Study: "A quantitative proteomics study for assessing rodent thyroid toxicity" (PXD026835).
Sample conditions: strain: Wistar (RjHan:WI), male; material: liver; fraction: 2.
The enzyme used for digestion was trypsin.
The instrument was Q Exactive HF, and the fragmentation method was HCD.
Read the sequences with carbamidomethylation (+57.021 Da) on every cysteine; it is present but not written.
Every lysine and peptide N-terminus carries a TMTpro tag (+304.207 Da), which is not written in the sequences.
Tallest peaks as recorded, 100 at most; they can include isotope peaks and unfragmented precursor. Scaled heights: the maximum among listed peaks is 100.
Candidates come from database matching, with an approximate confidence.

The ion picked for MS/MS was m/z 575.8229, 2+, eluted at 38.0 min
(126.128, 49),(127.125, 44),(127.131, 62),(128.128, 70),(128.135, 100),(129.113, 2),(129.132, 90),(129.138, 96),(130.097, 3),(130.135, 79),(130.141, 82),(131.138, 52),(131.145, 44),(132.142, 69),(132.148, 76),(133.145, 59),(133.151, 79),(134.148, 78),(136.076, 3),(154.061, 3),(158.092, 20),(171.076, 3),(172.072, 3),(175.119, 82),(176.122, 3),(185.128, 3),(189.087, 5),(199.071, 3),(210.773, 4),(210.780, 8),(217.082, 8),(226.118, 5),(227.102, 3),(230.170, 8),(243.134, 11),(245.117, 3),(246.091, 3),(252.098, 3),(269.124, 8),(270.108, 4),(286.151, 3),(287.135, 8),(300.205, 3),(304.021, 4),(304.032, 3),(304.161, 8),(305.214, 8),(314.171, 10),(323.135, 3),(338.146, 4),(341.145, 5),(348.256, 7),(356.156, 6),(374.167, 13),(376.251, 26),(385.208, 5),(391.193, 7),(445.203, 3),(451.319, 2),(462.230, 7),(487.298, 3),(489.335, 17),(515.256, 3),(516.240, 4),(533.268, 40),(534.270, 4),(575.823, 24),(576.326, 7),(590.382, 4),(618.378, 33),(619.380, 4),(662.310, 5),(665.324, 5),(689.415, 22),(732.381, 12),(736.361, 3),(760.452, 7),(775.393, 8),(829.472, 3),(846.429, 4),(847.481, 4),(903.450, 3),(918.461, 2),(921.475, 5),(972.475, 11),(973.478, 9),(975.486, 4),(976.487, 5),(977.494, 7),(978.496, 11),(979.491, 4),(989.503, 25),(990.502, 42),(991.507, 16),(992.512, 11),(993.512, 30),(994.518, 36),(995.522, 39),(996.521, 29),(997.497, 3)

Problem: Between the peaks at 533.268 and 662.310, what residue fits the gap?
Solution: For a gap of 129.042, the match is glutamate (E), with residue mass 129.043.

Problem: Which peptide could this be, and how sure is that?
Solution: ALEAASER (prob. 99%)

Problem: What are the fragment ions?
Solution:
  126.128 reporter
  127.125 reporter
  127.131 reporter
  128.128 reporter
  128.135 reporter
  129.113 immonium R
  129.132 reporter
  129.138 reporter
  130.135 reporter
  130.141 reporter
  131.138 reporter
  131.145 reporter
  132.142 reporter
  132.148 reporter
  133.145 reporter
  133.151 reporter
  134.148 reporter
  158.092 y1-NH3
  175.119 y1
  176.122 y1 13C
  189.087 int. SE-CO
  199.071 int. SE-H2O
  217.082 int. SE
  243.134 int. LE
  286.151 y2-H2O
  287.135 y2-NH3
  304.161 y2
  305.214 cleaved tag
  314.171 int. LEA
  348.256 a1
  374.167 y3-NH3
  376.251 b1
  385.208 int. LEAA
  391.193 y3
  445.203 y4-NH3
  462.230 y4
  489.335 b2
  515.256 y5-H2O
  516.240 y5-NH3
  533.268 y5
  534.270 y5 13C
  575.823 parent^2
  576.326 parent^2 13C
  590.382 a3
  618.378 b3
  619.380 b3 13C
  662.310 y6
  689.415 b4
  760.452 b5
  775.393 y7
  829.472 b6-H2O
  847.481 b6
Probable co-eluting peptide: DNMALQR [z=2] - y4 487.298, b3 665.324, y6 732.381, b4 736.361